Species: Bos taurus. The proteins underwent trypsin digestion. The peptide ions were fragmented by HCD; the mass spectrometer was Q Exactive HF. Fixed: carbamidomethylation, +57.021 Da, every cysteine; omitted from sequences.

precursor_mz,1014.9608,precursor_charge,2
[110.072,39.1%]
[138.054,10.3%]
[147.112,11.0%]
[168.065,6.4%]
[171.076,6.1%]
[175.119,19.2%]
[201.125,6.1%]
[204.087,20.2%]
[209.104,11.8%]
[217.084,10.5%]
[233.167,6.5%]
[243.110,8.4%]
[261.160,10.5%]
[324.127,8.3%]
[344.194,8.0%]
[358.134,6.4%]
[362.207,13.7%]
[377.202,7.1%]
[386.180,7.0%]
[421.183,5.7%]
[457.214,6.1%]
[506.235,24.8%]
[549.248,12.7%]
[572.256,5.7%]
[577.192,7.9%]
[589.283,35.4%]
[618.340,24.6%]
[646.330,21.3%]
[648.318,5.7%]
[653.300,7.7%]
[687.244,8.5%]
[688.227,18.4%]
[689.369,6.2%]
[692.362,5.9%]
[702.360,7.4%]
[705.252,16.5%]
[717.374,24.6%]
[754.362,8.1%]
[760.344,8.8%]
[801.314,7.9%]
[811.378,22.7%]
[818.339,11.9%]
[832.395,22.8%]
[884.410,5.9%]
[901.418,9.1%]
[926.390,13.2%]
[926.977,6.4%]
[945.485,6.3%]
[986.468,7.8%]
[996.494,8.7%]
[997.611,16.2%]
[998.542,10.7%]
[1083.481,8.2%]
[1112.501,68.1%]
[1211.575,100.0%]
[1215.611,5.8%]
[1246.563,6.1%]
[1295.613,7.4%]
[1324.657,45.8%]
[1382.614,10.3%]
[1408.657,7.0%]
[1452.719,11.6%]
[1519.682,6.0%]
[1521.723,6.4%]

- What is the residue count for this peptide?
  Length: 17 residues.

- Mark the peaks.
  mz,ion
175.119,y1 +R
421.183,y3 +MD
549.248,y4 +Q
648.318,y5 +V
811.378,y6 +Y
926.390,y7 +D
1112.501,y9 +VS
1211.575,y10 +V
1324.657,y11 +I
1452.719,y12 +Q
217.084,b2 +TD
577.192,b5 +MDN
705.252,b6 +Q
818.339,b7 +I
832.395,y14-H2O²⁺
687.244,b6-H2O
688.227,b6-NH3
801.314,b7-NH3
243.110,NQ internal
358.134,DNQ internal

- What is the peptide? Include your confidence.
  TDMDNQIVVSDYVQMDR
Probability: 99%

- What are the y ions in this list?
  y1, y3, y4, y5, y6, y7, y9, y10, y11 and y12.